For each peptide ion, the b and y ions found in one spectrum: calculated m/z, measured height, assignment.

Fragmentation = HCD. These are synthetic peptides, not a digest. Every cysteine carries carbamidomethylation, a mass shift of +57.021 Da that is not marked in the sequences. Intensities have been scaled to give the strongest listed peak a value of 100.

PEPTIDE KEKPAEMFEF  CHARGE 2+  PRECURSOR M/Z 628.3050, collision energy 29
166.086	67	y1
258.145	10	b2
295.129	22	y2
342.190	2	b6^2+
386.240	30	b3
407.710	9	b7^2+
442.197	12	y3
481.244	30	b8^2+
483.293	2	b4
545.766	100	b9^2+
554.330	8	b5
573.238	4	y4
683.372	27	b6
814.413	45	b7
870.370	21	y7
961.481	67	b8
998.465	10	y8
1090.524	36	b9
1127.508	8	y9

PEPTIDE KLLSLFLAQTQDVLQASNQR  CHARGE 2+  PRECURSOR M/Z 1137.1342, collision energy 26
175.119	9	y1
504.252	33	y4
555.386	33	b5
575.290	34	y5
702.455	38	b6
703.348	40	y6
815.539	48	b7
816.432	15	y7
915.501	31	y8
986.049	18	b18^2+
1014.635	19	b9
1158.586	13	y10
1259.634	58	y11
1387.692	55	y12
1458.729	100	y13
1571.814	44	y14
1718.882	39	y15

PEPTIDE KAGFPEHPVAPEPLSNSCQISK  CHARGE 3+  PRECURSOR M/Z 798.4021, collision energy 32
147.113	10	y1
200.139	6	b2
234.145	25	y2
347.229	7	y3
384.195	37	b7^2+
404.229	9	b4
432.722	13	b8^2+
475.287	5	y4
482.256	31	b9^2+
517.775	40	b10^2+
566.301	5	b11^2+
567.285	52	y10^2+
630.325	20	b6
630.822	15	b12^2+
635.318	12	y5
679.349	7	b13^2+
680.332	7	y12^2+
715.851	5	y13^2+
722.350	21	y6
735.891	4	b14^2+
767.383	93	b7
813.911	5	y15^2+
836.393	25	y7
864.436	5	b8
923.425	70	y8
963.505	24	b9
995.489	8	y18^2+
1034.542	54	b10
1036.509	26	y9
1097.533	4	y20^2+
1133.052	5	y21^2+
1133.562	100	y10
1260.637	24	b12
1262.604	9	y11
1359.657	51	y12
1430.694	16	y13
1626.816	8	y15

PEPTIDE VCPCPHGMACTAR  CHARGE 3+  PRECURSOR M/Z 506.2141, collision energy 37
175.119	16	y1
246.156	5	y2
260.106	24	b2
347.204	4	y3
452.200	93	y8^2+
500.726	30	y9^2+
507.234	10	y4
578.271	17	y5
580.742	10	y10^2+
629.268	9	y11^2+
709.312	22	y6
766.333	100	y7
903.392	25	y8
1000.445	97	y9
1160.476	7	y10

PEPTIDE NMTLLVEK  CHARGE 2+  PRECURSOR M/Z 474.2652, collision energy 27
147.113	8	y1
246.091	22	b2
276.155	17	y2
301.200	1	y5^2+
347.138	4	b3
351.723	1	y6^2+
375.224	21	y3
417.244	2	y7^2+
488.308	19	y4
601.392	35	y5
702.440	100	y6
833.480	9	y7

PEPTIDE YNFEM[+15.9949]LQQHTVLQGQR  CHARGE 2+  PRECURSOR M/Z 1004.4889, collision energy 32
175.119	26	y1
278.114	57	b2
303.178	6	y2
360.199	46	y3
425.182	20	b3
488.258	48	y4
554.225	15	b4
601.342	75	y5
654.363	11	y11^2+
700.410	40	y6
701.260	14	b5
727.880	13	y12^2+
792.402	6	y13^2+
801.458	77	y7
814.344	7	b6
865.936	16	y14^2+
922.957	4	y15^2+
938.517	100	y8
942.403	7	b7
1066.575	88	y9
1194.634	70	y10
1207.520	9	b9
1307.718	45	y11
1407.636	6	b11
1454.753	7	y12
1520.720	11	b12

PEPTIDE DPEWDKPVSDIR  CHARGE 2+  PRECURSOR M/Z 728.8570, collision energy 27
175.119	2	y1
213.087	3	b2
288.203	51	y2
342.130	12	b3
403.230	1	y3
407.743	1	y7^2+
465.256	1	y8^2+
490.262	1	y4
528.209	8	b4
558.296	10	y9^2+
585.259	1	b10^2+
589.330	1	y5
622.817	6	y10^2+
643.236	7	b5
671.344	100	y11^2+
686.383	29	y6
771.331	3	b6
814.478	12	y7
868.384	1	b7
929.505	12	y8
967.452	1	b8
1054.484	11	b9
1115.584	8	y9
1169.511	13	b10
1244.627	2	y10
1282.595	1	b11

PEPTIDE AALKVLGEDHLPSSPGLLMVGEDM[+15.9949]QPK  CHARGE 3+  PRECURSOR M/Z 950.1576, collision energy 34
143.081	11	b2
147.113	9	y1
244.166	62	y2
256.166	20	b3
372.224	9	y3
384.261	25	b4
483.329	70	b5
517.785	81	b10^2+
519.260	36	y4
574.327	25	b11^2+
596.413	29	b6
634.286	15	y5
709.886	9	b14^2+
715.855	21	y13^2+
759.371	4	y14^2+
763.329	11	y6
782.477	6	b8
786.923	25	b16^2+
820.351	100	y7
843.465	28	b17^2+
851.413	9	y16^2+
897.504	49	b9
900.007	17	b18^2+
919.419	60	y8
965.527	6	b19^2+
1034.563	35	b10
1050.459	54	y9
1147.647	69	b11
1163.543	27	y10
1183.572	8	y22^2+
1276.628	8	y11
1333.649	12	y12
1418.764	13	b14
1430.702	27	y13
1701.819	26	y16